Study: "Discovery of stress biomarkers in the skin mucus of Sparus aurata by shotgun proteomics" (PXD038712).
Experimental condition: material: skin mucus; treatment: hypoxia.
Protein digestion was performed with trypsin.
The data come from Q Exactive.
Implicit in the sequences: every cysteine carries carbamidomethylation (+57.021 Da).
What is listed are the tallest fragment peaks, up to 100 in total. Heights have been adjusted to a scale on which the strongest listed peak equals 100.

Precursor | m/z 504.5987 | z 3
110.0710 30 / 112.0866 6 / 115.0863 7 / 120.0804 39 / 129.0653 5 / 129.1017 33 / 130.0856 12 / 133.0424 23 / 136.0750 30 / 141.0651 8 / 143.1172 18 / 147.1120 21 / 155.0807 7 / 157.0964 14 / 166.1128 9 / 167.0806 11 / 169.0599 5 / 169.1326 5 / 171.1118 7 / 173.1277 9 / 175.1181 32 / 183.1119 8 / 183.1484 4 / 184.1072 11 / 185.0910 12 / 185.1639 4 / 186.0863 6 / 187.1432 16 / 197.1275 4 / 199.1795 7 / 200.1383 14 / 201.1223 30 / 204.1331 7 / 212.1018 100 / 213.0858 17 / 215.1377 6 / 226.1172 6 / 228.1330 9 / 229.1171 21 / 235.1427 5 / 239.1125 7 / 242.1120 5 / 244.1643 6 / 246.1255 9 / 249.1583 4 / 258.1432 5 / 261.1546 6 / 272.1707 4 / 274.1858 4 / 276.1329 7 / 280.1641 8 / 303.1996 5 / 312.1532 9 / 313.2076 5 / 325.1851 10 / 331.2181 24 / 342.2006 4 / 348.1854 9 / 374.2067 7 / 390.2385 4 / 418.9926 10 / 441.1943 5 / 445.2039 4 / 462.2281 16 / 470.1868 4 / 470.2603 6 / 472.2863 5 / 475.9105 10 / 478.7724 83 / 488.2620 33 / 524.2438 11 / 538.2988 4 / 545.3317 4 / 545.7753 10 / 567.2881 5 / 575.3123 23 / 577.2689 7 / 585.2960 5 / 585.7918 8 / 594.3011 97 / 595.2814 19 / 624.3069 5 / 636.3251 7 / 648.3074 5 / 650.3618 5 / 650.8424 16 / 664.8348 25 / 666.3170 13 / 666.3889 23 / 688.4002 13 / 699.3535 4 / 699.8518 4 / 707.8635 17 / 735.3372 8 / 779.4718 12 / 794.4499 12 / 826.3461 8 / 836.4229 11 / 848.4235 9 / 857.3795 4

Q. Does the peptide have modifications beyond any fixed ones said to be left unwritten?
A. Negative.

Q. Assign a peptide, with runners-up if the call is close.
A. PNIPDVETVTDRR [99%]

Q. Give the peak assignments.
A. 112.0866 is imm(R-NH3) | 166.1128 is y2++ | 175.1181 is y1+ | 184.1072 is a2+ | 212.1018 is b2+ | 312.1532 is internal PDV | 313.2076 is y2-H2O+ | 325.1851 is b3+ | 331.2181 is y2+ | 374.2067 is y6++ | 441.1943 is internal PDVE | 488.2620 is y8++ | 545.7753 is y9++ | 585.2960 is y10-H2O++ | 585.7918 is y10-NH3++ | 594.3011 is y10++ | 636.3251 is b6+ | 650.8424 is y11++ | 699.3535 is y12-NH3++ | 699.8518 is y12-NH3++ isotope | 707.8635 is y12++

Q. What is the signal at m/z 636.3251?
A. m/z 636.3251, ion b6+, the first 6 residues (PNIPDV), charge 1+.

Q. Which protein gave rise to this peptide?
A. B30.2/SPRY domain-containing protein (LOC115570626, A0A671XZY6), residues 501 to 513; the same sequence is also encoded elsewhere (other genes: 3).

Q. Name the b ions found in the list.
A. b2, b3 and b6.

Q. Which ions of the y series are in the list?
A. y1, y2, y6, y8, y9, y10, y11 and y12.